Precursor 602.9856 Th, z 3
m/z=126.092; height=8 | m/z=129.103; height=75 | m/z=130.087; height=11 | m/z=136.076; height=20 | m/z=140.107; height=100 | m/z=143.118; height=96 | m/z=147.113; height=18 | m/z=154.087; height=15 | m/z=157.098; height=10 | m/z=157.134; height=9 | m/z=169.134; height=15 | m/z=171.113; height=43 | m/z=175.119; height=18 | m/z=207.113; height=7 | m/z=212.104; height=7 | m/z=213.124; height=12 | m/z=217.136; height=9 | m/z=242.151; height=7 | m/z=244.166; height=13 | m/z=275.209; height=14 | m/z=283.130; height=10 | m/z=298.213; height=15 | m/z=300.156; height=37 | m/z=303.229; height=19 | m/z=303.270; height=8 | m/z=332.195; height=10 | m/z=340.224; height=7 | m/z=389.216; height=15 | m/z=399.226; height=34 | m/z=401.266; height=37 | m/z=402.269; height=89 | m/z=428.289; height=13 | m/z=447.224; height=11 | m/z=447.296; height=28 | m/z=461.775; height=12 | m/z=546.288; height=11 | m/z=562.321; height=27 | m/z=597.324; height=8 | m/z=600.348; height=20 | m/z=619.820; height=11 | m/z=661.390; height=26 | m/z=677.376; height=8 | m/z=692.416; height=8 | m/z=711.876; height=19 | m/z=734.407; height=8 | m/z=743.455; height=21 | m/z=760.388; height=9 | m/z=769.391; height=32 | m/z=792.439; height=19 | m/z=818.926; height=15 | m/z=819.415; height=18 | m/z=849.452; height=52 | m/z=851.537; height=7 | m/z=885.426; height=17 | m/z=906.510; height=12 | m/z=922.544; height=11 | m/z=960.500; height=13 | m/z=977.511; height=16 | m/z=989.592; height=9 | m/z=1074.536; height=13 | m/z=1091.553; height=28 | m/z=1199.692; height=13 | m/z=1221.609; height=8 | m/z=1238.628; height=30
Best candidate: GLVDK(prop)FNQGMVDTAKK
P(correct): 90%
Formula: C79H131N21O25S | Theoretical neutral mass: 1805.9346 Da | Precursor error: +0.2 ppm | Backbone bonds with an ion: 13 of 15 | Source protein: Protein disulfide isomerase CRELD2 (CRELD2, Q6UXH1) | Residues: 36-51 | Taxon: Homo sapiens | Measured neutral mass: 1805.935 Da | Stretches of unproven order: G1-L2, T13-A14
Ions assigned: 147.113 = y1 | 275.209 = y2 | 447.296 = y4 | 562.321 = y5 | 661.390 = y6 | 792.439 = y7 | 849.452 = y8 | 977.511 = y9 | 1091.553 = y10 | 546.288 = y10(2+) | 1238.628 = y11 | 619.820 = y11(2+) | 711.876 = y12(2+) | 769.391 = y13(2+) | 818.926 = y14(2+) | 171.113 = b2 | 129.103 = y1-18 | 130.087 = y1-17 | 1074.536 = y10-17 | 1221.609 = y11-17 | 760.388 = y13-18(2+) | 143.118 = a2 | 300.156 = DK(prop) internal | 332.195 = K(prop)F internal | 399.226 = VDK(prop) internal | 447.224 = DK(prop)F internal

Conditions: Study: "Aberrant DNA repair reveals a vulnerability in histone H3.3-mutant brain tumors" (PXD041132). The biological material was derived from Homo sapiens. Experimental condition: strain: U2OS; material: cells (histone gel bands from total extract). Proteolytic enzyme: trypsin. Data were collected with HCD fragmentation on Q Exactive HF.